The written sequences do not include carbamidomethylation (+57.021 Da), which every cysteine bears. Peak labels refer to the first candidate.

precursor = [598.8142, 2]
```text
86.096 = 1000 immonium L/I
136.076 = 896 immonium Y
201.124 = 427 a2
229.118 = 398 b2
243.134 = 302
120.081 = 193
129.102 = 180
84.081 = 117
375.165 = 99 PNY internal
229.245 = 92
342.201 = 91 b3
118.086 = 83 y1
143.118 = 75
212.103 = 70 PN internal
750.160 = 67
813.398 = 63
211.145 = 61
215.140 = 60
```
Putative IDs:
1. DLLISPNYYV | probable
Elemental formula: C57H85N11O17 | Error: +1.1 ppm | Matched intensity: 72% | Neutral mass: 1195.614 Da | Order not shown by the fragments: D1-L2, I4-Y9

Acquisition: The origin of the sample is Caenorhabditis elegans. Proteins were cut into peptides with trypsin. Tandem mass spectra were obtained on Q Exactive HF by means of HCD fragmentation.